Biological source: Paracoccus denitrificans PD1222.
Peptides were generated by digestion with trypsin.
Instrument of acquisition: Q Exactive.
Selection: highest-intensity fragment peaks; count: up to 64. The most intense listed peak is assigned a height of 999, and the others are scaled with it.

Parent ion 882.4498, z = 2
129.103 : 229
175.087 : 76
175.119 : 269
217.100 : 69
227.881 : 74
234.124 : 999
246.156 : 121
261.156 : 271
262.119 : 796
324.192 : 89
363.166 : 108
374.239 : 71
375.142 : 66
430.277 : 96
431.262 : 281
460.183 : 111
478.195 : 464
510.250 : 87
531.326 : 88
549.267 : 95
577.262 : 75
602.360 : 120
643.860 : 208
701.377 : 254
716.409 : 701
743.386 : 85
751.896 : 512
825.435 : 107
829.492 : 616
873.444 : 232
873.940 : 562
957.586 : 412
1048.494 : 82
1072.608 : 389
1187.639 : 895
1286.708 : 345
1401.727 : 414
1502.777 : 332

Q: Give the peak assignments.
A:
- 175.119: y1
- 246.156: y2
- 430.277: y4
- 531.326: y5
- 602.360: y6
- 716.409: y7
- 829.492: y8
- 957.586: y9
- 1072.608: y10
- 1187.639: y11
- 1286.708: y12
- 643.860: y12++
- 1401.727: y13
- 701.377: y13++
- 1502.777: y14
- 751.896: y14++
- 825.435: y15++
- 262.119: b2
- 363.166: b3
- 478.195: b4
- 577.262: b5
- 1048.494: b9
- 743.386: y14-NH3++
- 460.183: b4-H2O
- 234.124: a2
- 549.267: a5
- 873.444: precursor-H2O++
- 873.940: precursor-NH3++

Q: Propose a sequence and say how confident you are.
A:
* NFTDVDDKINATALAR (prob. 99%)

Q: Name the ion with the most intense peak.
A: m/z 234.124 corresponds to a2, i.e. the first 2 residues (NF), charge 1+, minus CO.

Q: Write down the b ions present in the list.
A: b2, b3, b4, b5 and b9.

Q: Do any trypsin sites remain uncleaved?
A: Missed cleavage count: 1; located after K8.

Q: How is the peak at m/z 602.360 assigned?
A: m/z 602.360 is labelled y6, which refers to the last 6 residues (ATALAR), charge 1+.